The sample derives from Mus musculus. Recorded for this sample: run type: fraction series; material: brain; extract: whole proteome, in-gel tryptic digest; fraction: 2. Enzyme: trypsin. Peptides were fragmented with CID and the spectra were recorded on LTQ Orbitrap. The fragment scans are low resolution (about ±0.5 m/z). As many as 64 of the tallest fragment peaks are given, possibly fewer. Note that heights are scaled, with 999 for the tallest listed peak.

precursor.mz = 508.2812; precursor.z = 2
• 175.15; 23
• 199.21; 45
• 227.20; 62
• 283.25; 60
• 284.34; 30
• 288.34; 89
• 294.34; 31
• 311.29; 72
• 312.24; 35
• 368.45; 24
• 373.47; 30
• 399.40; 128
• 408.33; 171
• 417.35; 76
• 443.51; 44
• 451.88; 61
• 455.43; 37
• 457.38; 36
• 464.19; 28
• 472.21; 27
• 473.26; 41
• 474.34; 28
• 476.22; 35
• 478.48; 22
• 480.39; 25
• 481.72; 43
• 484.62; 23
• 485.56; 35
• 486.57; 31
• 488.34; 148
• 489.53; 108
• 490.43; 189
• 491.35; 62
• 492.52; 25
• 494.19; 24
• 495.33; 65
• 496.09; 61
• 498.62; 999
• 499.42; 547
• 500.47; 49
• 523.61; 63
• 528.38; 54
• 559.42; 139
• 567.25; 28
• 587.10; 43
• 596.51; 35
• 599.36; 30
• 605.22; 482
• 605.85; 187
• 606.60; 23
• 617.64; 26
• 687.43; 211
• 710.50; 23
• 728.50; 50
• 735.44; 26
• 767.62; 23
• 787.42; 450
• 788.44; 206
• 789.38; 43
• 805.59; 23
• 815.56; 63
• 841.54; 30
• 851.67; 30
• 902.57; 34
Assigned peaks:
| m/z | ion |
|---|---|
| 175.15 | y1 +R |
| 288.34 | y2 +L |
| 417.35 | y3 +E |
| 488.34 | y4 +A |
| 559.42 | y5 +A |
| 687.43 | y6 +Q |
| 815.56 | y7 +Q |
| 408.33 | y7++ |
| 902.57 | y8 +S |
| 457.38 | b4 |
| 528.38 | b5 +A |
| 599.36 | b6 +A |
| 728.50 | b7 +E |
| 841.54 | b8 +L |
| 311.29 | b3-H2O |
| 710.50 | b7-H2O |
| 399.40 | y3-H2O or y7-H2O++ |
Match: LSQQAAELR - 99%
Bond coverage: 8 of 8
From protein: Golgin subfamily A member 4 (Golga4, Q91VW5)
Location: 1066-1074
Residues whose order the peaks leave open: none